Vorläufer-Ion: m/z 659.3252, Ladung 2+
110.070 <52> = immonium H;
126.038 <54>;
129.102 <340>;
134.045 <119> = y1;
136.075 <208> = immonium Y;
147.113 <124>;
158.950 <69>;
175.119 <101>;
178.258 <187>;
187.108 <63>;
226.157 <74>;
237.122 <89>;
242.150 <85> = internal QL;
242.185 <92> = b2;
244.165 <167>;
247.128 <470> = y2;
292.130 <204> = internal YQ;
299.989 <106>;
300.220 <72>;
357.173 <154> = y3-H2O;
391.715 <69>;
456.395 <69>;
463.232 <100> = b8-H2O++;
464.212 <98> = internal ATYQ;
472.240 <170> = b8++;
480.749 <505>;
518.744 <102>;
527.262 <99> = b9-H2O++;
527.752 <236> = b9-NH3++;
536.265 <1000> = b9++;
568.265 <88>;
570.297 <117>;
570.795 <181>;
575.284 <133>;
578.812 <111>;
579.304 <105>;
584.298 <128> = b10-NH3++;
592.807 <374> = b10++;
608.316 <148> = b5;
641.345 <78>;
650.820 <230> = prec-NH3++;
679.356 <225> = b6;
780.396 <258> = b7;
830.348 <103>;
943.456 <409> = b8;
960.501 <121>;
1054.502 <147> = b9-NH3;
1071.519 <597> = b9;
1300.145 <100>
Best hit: LKDNHATYQLD
Certainty: firm, 98%
Mods: none
Molecular formula: C57H88N16O20
Monoisotopic mass: 1316.6361 Da
Mass error: -0.2 ppm
Matched intensity: 63%
Backbone bonds with an ion: 7 of 10
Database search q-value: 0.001
Peptide ends: one end was not made by the enzyme
Stretches of unproven order: L1-K2, D3-H5

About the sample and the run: Experimental condition: organism: Saccharomyces cerevisiae. Proteins were subjected to digestion with trypsin. Frag. method: HCD.